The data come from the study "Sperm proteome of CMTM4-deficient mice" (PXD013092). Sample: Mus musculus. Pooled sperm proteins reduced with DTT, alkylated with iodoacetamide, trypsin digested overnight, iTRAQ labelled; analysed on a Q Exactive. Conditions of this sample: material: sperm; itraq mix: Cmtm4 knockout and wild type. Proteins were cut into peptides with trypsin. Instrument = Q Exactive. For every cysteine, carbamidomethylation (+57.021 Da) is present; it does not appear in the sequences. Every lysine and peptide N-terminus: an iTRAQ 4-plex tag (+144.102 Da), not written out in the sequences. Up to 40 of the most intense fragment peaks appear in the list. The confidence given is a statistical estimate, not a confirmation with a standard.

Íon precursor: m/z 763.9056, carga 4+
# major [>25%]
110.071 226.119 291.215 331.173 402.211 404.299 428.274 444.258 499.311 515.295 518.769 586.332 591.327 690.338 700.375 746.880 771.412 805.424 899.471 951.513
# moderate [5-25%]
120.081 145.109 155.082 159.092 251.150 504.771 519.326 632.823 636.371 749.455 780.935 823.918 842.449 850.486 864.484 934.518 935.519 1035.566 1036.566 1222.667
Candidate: ADALANAAGHLDDLPGALSALSDLHAHK, 0.99
PTMs: only the fixed ones | Chemical formula: C127[13C]6H214N38[15N]2O42 | Monoisotopic mass: 3051.5981 Da | Precursor mass error: -1.6 ppm | Matched intensity: 73% | Termini: one end was not made by the enzyme | Residues whose order the peaks leave open: A1-D2, L11-D12, P15-G16, A17-L18, S19-L21
Interpreted peaks: imm. H at 110.07 | tag ion at 145.11 | internal PG at 155.08 | internal PGA at 226.12 | internal HL at 251.15 | y1 at 291.22 | b2 at 331.17 | b3 at 402.21 | y2 at 428.27 | y3 at 499.31 | b4 at 515.30 | b10++ at 518.77 | b5 at 586.33 | b12++ at 632.82 | y4 at 636.37 | b13++ at 690.34 | b6 at 700.38 | b14++ at 746.88 | y5 at 749.46 | b7 at 771.41 | y14++ at 780.94 | b16++ at 823.92 | b8 at 842.45 | y6 at 864.48 | b9 at 899.47 | y7 at 951.51 | y10 at 1222.67